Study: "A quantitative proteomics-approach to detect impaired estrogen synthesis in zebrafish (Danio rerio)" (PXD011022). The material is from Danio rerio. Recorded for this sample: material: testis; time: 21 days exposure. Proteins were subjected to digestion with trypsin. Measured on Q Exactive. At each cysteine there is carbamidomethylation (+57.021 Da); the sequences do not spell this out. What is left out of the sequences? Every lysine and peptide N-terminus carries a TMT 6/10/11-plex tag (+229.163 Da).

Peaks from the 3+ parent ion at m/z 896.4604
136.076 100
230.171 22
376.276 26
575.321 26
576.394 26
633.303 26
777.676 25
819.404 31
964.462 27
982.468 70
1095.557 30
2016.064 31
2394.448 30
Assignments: 136.076 [Y immonium]; 230.171 [intact tag]; 376.276 [y1]; 576.394 [y3]; 633.303 [b5]; 819.404 [b7]; 964.462 [b8-H2O]; 982.468 [b8]; 1095.557 [b9]
Assignment: DGSSGVSYIVQEPGDYEVSIK (90%)
Modified residues: only the fixed ones
Chemical formula: C113[13C]8H189N25[15N]2O41
Share of listed intensity explained: 76%
Backbone bonds with an ion: 6 of 20
From protein: Filamin-A isoform X1 (flna, A0A8M3AYA1)
Precursor neutral mass: 2686.359 Da